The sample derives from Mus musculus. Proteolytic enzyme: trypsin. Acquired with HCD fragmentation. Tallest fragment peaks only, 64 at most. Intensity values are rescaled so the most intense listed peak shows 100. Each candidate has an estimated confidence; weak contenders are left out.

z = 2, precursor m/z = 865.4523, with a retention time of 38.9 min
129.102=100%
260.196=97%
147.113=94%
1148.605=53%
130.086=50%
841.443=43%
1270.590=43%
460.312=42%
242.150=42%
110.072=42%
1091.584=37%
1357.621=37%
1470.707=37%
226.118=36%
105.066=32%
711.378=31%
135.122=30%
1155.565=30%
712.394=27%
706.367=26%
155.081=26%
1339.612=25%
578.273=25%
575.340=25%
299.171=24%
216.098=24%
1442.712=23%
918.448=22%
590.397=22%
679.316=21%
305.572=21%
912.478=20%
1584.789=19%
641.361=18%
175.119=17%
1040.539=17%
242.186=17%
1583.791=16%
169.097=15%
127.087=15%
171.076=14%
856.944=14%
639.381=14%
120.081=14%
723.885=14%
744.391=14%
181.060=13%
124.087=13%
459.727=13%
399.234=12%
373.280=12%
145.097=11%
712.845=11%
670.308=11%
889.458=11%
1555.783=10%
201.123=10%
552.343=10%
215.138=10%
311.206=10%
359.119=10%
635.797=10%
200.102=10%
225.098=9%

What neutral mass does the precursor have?
First m/z − 1.00728, then × 2: 1728.890 Da.

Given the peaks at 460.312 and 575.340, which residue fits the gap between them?
The gap equals 115.028 and corresponds to aspartate (D), which has a residue mass of 115.027.

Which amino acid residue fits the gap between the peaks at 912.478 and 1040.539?
Delta = 128.061; match: glutamine (Q) (residue mass 128.059).

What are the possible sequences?
IERELAEAQDDSILK
Chance of being right: 0.99
Alternative assignments: -

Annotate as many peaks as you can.
129.102,y1-H2O
260.196,y2
147.113,y1
130.086,y1-NH3
841.443,b7
1270.590,b11
460.312,y4
1357.621,b12
1470.707,b13
1155.565,b10
712.394,b6
1339.612,b12-H2O
575.340,y5
1442.712,a13
679.316,b12++
912.478,b8
1584.789,b14 isotope
641.361,b5
1040.539,b9
242.186,y2-H2O
1583.791,b14
856.944,parent-NH3++
744.391,y13++
399.234,b3
373.280,y3
670.308,b12-H2O++
889.458,y8
201.123,int(SI)
215.138,a2
359.119,int(QDD)
635.797,b11++
200.102,int(AQ)

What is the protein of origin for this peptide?
ATP synthase F(0) complex subunit e, mitochondrial (Atp5me, Q06185), residues 57 to 71.

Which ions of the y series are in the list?
y1, y2, y3, y4, y5, y8 and y13.

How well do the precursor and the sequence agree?
Error +0.4 ppm vs. calculated m/z 865.4520.

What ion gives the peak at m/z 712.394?
The identity of the m/z 712.394 peak is b6: the first 6 residues (IERELA), charge 1+.